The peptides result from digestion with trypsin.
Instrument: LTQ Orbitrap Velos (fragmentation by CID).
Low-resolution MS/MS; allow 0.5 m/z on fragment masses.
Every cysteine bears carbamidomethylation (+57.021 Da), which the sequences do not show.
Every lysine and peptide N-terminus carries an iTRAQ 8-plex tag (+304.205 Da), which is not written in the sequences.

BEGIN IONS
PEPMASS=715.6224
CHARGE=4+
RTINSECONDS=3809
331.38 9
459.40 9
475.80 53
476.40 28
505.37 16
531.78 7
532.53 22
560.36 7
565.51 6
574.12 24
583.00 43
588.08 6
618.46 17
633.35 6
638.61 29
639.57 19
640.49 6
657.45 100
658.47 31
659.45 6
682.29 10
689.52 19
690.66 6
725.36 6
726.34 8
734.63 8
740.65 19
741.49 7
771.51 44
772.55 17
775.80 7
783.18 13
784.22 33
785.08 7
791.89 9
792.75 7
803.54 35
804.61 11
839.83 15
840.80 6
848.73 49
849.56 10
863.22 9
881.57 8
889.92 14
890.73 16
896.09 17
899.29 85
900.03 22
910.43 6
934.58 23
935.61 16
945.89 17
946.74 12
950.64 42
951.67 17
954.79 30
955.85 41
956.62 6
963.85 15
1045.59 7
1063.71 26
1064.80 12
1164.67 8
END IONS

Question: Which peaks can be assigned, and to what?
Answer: 331.38 y3 +GVR, 459.40 y4 +Q, 560.36 y5 +T, 657.45 y6 +P, 771.51 y7 +N, 934.58 y8 +Y, 1164.67 y10 +TE, 740.65 y13(2+) +SDI, 784.22 y14(2+) +S, 955.85 y17(2+) +LTE, 505.37 b2 +TV, 618.46 b3 +L, 689.52 b4 +A, 803.54 b5 +N, 950.64 b6 +F, 1063.71 b7 +L, 734.63 b11(2+), 791.89 b12(2+) +D, 963.85 b15(2+) +ITE, 783.18 b12-H2O(2+), 532.53 y9(2+) or b7(2+), 583.00 y10(2+) or b8(2+), 848.73 b13(2+) or y15(2+), 899.29 b14(2+) or y16(2+), 658.47 y6 13C, 690.66 b4 13C, 772.55 y7 13C, 804.61 b5 13C, 935.61 y8 13C, 951.67 b6 13C, 1064.80 b7 13C

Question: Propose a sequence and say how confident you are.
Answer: TVLANFLTESSDITEYNPTQGVR
Est. probability: 99%